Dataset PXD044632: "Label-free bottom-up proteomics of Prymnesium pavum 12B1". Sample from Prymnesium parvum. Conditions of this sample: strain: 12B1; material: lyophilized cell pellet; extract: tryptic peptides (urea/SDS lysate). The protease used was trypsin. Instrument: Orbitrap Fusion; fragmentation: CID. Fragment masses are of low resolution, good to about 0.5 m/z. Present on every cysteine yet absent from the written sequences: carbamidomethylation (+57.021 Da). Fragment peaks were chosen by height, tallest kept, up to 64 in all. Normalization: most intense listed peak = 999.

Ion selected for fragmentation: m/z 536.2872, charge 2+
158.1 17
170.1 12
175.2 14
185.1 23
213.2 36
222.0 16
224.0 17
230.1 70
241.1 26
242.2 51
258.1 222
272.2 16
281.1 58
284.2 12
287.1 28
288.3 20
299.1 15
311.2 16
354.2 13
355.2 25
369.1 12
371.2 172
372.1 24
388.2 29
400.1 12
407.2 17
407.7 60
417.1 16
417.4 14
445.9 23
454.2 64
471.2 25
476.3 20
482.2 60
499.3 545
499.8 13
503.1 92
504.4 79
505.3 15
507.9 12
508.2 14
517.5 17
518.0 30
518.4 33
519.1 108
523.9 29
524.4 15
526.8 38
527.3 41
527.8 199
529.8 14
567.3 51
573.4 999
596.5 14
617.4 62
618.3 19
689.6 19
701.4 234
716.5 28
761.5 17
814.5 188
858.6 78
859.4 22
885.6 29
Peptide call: WALQPPGFR
How sure: confident, 99%
Lower-ranked matches: n/a
Calculated mass: 1070.5661 Da
Error: -5.9 ppm
Share of listed intensity explained: 62%
Bond coverage: 5 of 8
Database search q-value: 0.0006
From protein: Glycylpeptide N-tetradecanoyltransferase (AB1Y20_011640, A0AB34IHR2)
Measured neutral mass: 1070.560 Da
Peaks accounted for:
158.1 17 unknown
170.1 12 unknown
175.2 14 unknown
185.1 23 unknown
213.2 36 unknown
222.0 16 unknown
224.0 17 unknown
230.1 70 a2
241.1 26 unknown
242.2 51 unknown
258.1 222 b2
272.2 16 unknown
281.1 58 unknown
284.2 12 unknown
287.1 28 unknown
288.3 20 unknown
299.1 15 unknown
311.2 16 unknown
354.2 13 unknown
355.2 25 unknown
369.1 12 unknown
371.2 172 b3
372.1 24 b3+i
388.2 29 unknown
400.1 12 unknown
407.2 17 unknown
407.7 60 y7²⁺
417.1 16 unknown
417.4 14 unknown
445.9 23 unknown
454.2 64 unknown
471.2 25 unknown
476.3 20 y4
482.2 60 b4-NH3
499.3 545 b4
499.8 13 unknown
503.1 92 unknown
504.4 79 unknown
505.3 15 unknown
507.9 12 unknown
508.2 14 unknown
517.5 17 unknown
518.0 30 unknown
518.4 33 unknown
519.1 108 unknown
523.9 29 unknown
524.4 15 unknown
526.8 38 unknown
527.3 41 precursor-H2O²⁺
527.8 199 unknown
529.8 14 unknown
567.3 51 unknown
573.4 999 y5
596.5 14 unknown
617.4 62 unknown
618.3 19 unknown
689.6 19 unknown
701.4 234 y6
716.5 28 unknown
761.5 17 unknown
814.5 188 y7
858.6 78 unknown
859.4 22 unknown
885.6 29 y8